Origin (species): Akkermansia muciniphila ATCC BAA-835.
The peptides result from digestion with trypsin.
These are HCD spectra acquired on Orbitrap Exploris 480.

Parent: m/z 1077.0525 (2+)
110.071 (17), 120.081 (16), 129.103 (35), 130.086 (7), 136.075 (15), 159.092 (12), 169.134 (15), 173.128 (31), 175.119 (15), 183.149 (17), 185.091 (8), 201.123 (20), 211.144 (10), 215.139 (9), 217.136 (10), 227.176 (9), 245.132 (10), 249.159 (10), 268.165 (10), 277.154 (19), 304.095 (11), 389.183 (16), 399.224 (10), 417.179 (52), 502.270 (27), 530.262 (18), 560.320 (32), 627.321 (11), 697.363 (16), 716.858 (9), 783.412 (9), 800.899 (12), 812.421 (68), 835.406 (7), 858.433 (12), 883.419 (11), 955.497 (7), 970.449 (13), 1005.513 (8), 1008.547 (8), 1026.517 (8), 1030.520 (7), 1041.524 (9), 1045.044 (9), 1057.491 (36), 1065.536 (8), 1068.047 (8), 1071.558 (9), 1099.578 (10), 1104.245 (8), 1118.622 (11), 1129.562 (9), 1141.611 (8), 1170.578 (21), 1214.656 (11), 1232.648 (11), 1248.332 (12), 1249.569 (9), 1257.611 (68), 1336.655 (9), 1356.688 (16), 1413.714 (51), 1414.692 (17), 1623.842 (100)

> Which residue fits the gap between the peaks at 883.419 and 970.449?
Delta = 87.030; match: serine (S) (residue mass 87.032).

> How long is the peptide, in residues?
Length: 20 residues.

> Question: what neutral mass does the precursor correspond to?
First m/z − 1.00728, then × 2: 2152.090 Da.

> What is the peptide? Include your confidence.
LMGDIPIGVSLSSADVFFER (very strong)

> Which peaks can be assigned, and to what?
120.081: imm. F
173.128: int(SL-CO)
175.119: y1
183.149: int(IP-CO)
201.123: int(SL)
211.144: int(IP)
217.136: a2
245.132: b2
268.165: int(PIG)
304.095: int(MGD)
389.183: a4
417.179: b4
502.270: a5
530.262: b5
627.321: b6
697.363: y5
812.421: y15^2+
883.419: y7
970.449: y8
1057.491: y9
1068.047: prec-H2O^2+
1170.578: y10
1257.611: y11
1356.688: y12
1413.714: y13
1623.842: y15

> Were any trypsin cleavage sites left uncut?
Missed cleavages: none.

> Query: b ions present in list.
b2, b4, b5 and b6.

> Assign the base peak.
The identity of the m/z 1623.842 peak is y15: the last 15 residues (PIGVSLSSADVFFER), charge 1+.

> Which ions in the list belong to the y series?
y1, y5, y7, y8, y9, y10, y11, y12, y13 and y15.